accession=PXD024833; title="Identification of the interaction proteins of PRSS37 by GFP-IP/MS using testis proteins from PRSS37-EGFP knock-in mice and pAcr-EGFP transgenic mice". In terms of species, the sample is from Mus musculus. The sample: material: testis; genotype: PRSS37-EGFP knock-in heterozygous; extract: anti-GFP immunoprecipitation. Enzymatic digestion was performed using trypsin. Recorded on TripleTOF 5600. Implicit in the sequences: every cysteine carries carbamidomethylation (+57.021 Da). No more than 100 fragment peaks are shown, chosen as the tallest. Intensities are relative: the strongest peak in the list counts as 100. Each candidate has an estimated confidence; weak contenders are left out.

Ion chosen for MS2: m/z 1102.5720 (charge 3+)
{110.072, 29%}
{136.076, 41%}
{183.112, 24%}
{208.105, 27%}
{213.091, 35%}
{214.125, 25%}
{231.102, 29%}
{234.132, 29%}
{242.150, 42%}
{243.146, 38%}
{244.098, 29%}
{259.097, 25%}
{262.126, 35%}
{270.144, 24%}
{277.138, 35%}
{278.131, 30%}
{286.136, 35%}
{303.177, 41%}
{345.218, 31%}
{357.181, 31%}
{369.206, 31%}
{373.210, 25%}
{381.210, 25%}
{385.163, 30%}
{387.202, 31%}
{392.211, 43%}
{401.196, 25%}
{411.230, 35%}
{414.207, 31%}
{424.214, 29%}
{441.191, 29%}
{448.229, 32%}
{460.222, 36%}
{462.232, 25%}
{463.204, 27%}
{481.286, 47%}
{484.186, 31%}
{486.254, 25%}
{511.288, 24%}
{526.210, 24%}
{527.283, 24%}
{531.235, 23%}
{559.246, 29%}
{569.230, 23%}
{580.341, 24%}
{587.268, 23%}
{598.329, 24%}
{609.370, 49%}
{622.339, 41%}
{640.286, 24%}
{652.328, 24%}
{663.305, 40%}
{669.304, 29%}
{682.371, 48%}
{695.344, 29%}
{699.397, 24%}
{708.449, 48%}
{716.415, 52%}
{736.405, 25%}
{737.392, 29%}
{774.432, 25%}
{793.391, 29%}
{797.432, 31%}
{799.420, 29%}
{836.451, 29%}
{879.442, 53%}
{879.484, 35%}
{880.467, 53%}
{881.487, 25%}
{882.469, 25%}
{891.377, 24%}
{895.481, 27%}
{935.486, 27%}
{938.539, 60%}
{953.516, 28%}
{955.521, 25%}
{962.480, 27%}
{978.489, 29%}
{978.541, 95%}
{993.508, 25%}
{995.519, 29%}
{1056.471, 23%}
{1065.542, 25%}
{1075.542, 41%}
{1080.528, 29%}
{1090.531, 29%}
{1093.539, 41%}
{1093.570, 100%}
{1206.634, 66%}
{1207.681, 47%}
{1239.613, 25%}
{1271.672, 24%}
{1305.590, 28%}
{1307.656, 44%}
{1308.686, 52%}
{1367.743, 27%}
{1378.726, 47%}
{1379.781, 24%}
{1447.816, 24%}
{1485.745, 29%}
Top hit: LQDFEEEVKPIGNVVTEATLDVYNTVVQR
Reliability: 0.90
PTMs: none
Chemical formula: C146H233N37O50
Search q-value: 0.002
Neutral mass: 3304.694 Da
Peak labels: 1093.57 (y9), 978.54 (y8), 1206.63 (y10), 716.42 (y6), 1378.73 (y12), 242.15 (b2), 303.18 (y2), 1075.54 (y9-H2O), 136.08 (immonium Y), 879.48 (y7), 357.18 (b3), 895.48 (y16-NH3²⁺), 891.38 (b7)